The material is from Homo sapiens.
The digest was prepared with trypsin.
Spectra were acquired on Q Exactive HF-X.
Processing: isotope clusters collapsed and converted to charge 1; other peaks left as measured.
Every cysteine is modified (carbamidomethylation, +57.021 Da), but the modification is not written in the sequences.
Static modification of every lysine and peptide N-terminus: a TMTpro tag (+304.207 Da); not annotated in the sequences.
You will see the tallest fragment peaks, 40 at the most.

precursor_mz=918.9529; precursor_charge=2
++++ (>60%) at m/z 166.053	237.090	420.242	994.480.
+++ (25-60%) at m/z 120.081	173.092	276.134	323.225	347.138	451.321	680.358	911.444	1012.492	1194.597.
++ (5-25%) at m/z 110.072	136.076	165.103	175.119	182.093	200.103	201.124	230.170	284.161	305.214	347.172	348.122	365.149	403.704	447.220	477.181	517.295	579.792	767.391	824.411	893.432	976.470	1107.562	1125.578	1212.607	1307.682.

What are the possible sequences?
DPYSGSTISLFQAM(+15.99) (secure)

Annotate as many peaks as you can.
420.242 b1, 237.090 y2, 166.053 y1, 994.480 b7-H2O, 120.081 immonium F, 1194.597 b9-H2O, 680.358 b3, 276.134 internal FQ, 1012.492 b7, 911.444 b6, 173.092 y2-CH4SO, 347.138 y3-H2O, 824.411 b5, 305.214 intact tag, 1212.607 b9, 767.391 b4, 348.122 y3-NH3, 1125.578 b8, 893.432 b6-H2O, 136.076 immonium Y, 201.124 internal IS, 517.295 b2, 1307.682 b10-H2O, 347.172 internal FQA, 200.103 internal QA, 1107.562 b8-H2O, 365.149 y3

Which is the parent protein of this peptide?
Plectin (PLEC, Q15149), residues 3575 to 3588.

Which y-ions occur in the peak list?
y1, y2 and y3.

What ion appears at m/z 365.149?
m/z 365.149 = y3; the last 3 residues (QAM), charge 1+.

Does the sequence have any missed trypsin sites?
Missed sites: 0.